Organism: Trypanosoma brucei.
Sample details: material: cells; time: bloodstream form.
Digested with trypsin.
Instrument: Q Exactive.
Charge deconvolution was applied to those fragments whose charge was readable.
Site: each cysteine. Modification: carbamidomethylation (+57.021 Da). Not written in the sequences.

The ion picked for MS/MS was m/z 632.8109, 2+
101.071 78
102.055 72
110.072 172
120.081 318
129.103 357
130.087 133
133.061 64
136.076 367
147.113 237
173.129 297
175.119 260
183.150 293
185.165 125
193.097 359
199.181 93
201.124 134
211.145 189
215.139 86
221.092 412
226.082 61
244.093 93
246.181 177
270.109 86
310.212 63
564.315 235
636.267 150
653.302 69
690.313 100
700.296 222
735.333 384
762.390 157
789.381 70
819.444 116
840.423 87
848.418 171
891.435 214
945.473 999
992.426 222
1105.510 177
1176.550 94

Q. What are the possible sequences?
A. GYVPIVCDDVK (high, 90%)

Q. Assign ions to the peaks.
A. y1+ (147.113), y2+ (246.181), y5+ (636.267), y6+ (735.333), y7+ (848.418), y8+ (945.473), b2+ (221.092), y1-H2O+ (129.103), y1-NH3+ (130.087), a2+ (193.097), int(PI-CO) (183.150), int(PI) (211.145), int(VPI) (310.212), int(PIVCDD) (700.296), immonium Y (136.076)

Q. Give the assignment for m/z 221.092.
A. m/z 221.092 corresponds to b2+, i.e. the first 2 residues (GY), charge 1+.

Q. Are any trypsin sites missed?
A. None present.

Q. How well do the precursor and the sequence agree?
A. Error -7.6 ppm vs. calculated m/z 632.8157.